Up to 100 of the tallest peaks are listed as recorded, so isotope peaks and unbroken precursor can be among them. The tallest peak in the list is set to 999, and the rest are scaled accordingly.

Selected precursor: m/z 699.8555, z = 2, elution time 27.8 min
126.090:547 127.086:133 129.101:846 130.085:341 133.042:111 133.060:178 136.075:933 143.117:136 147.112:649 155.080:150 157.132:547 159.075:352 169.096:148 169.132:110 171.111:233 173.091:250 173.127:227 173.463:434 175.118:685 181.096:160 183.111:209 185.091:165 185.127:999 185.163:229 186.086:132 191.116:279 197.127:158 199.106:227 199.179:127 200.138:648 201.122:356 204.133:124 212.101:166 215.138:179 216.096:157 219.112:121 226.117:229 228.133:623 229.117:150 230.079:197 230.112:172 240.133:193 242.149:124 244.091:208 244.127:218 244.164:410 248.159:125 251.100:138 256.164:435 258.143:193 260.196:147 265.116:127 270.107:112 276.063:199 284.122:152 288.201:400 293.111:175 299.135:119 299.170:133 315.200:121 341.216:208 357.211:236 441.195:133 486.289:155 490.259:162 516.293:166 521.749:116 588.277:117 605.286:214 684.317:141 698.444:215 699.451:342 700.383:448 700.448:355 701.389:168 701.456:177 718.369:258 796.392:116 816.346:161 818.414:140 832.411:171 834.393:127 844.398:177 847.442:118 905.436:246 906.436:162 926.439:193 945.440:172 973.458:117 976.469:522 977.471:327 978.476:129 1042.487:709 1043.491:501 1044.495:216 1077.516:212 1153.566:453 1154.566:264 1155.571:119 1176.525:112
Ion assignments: y1-H2O = 129.101, y1-NH3 = 130.085, y1 = 147.112, a2 = 157.132, b2 = 185.127, internal AAT-H2O = 226.117, internal AAT = 244.127, y2 = 244.164, b3 = 256.164, internal DAP = 284.122, y3 = 315.200, b4 = 357.211, y9^2 = 521.749, y8 = 945.440, y9 = 1042.487, y9 13C = 1043.491, y9 13C2 = 1044.495
Sequence: IAATPTNWNDAPK 99%
Calculated mass: 1397.6939 Da | Error: +1.8 ppm | Matched intensity: 27% | Backbone bonds with an ion: 7 of 12 | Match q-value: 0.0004 | Precursor neutral mass: 1397.696 Da

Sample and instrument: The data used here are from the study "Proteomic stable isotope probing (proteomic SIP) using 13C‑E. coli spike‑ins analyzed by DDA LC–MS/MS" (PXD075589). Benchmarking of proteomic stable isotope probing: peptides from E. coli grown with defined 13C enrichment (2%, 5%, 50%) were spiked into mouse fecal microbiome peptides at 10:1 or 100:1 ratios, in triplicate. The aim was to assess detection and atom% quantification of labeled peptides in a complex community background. Recorded for this sample: organism: mouse gut microbiome with Escherichia coli spike-in; material: feces peptides spiked with E. coli peptides; treatment: 13C-labeled E. coli peptide spike-in; dose: 50 atom% 13C. Protease for the digest: trypsin. Spectra from Orbitrap Fusion, fragmentation method HCD.